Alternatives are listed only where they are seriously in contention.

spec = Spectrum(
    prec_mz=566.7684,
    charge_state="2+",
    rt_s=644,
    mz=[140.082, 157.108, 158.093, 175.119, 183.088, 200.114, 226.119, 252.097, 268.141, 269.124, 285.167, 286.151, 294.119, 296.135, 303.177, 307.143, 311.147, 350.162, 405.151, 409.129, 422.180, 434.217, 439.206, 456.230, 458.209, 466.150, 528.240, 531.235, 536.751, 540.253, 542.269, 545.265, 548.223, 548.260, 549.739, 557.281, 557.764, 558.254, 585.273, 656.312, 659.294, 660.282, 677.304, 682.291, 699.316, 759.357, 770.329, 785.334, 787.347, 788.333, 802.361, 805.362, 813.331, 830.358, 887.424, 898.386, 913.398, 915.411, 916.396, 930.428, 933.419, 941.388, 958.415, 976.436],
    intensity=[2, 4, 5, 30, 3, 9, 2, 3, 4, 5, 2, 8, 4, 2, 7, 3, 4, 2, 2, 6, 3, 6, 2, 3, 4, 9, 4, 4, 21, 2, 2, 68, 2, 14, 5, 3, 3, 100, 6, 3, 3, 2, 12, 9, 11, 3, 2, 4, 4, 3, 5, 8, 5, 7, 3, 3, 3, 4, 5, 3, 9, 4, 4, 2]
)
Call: [Carbamyl]-RQQENMQR - high, 99%
Mods: carbamylation on the N-terminus | Elemental formula: C42H73N19O16S | Precursor mass error: +1.7 ppm | Bond coverage: 7 of 7 | From protein: Eukaryotic translation initiation factor 3 subunit H (EIF3H, O15372) | Position in protein: 281-288 | Species: Homo sapiens | Order not fixed by the main ion series: none
Interpreted peaks:
p-NH3^2	558.25
y1	175.12
y4	548.26
y5	677.30
b5	699.32
b5-NH3	682.29
b1	200.11
y7	933.42
y6	805.36
y2-NH3	286.15
b6	830.36
y2	303.18
b4	585.27
y3	434.22
y7-NH3	916.40
y1-NH3	158.09
a6	802.36
b6-NH3	813.33
y7-H2O	915.41
y4-NH3	531.24
b7-NH3	941.39
b7	958.42
y6-H2O	787.35
b2-NH3	311.15
y1-H2O	157.11
y7-H2O^2	458.21
b3	456.23
y5-H2O	659.29
y6-NH3	788.33
a4	557.28
p-H2O^2	557.76
y2-H2O	285.17
y5-NH3	660.28
b3-NH3	439.21
b5^2	350.16

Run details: The sample comes from Homo sapiens. Recorded for this sample: clinical group: histologically normal; time: adult; material: monocytes; extract: basic reversed-phase peptide fractionation; method: basic reversed-phase fractionation, LTQ Orbitrap Elite; fraction: 20. Digestion of the proteins employed trypsin. Ions fragmented via HCD.